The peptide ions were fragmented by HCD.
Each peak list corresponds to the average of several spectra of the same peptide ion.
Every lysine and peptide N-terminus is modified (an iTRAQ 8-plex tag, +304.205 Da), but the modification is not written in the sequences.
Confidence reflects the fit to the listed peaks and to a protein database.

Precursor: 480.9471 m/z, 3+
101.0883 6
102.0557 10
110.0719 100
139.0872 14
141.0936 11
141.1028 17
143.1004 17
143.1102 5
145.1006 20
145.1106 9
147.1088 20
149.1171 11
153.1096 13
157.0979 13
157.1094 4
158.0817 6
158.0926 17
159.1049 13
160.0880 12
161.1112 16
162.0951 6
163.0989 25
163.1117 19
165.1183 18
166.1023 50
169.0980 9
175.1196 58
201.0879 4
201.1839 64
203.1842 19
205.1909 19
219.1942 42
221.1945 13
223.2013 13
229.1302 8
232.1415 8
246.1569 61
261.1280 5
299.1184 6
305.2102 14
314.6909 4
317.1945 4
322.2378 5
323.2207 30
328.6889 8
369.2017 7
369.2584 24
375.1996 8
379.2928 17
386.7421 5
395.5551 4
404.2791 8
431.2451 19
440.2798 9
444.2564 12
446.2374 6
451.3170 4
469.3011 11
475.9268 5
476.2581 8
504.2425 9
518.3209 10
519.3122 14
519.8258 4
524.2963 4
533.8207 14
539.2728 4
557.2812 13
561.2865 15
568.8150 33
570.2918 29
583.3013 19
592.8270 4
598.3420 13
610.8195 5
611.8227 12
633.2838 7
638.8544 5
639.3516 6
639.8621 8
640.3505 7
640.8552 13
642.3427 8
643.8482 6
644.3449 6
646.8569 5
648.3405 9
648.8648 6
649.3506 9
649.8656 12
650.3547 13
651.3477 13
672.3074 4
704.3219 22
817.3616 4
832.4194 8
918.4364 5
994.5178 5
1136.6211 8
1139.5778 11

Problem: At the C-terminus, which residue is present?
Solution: Arginine, i.e. R.

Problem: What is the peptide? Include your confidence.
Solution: KAEEEAR
P(correct): 99%

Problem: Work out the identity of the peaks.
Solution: 102.0557 imm E | 157.1094 y1-H2O+ | 158.0926 y1-NH3+ | 175.1196 y1+ | 229.1302 y2-NH3+ | 246.1569 y2+ | 305.2102 intact tag | 369.2584 b1++ | 375.1996 y3+ | 469.3011 b3++ | 504.2425 y4+ | 533.8207 b4++ | 598.3420 b5++ | 633.2838 y5+ | 704.3219 y6+

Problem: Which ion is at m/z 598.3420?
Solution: m/z 598.3420 is labelled b5++, which refers to the first 5 residues (KAEEE), charge 2+.

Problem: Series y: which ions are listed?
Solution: y1, y2, y3, y4, y5 and y6.

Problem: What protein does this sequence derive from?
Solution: Translation initiation factor IF-2 (infB, P0A705), residues 186 to 192.

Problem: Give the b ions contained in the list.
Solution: b1, b3, b4 and b5.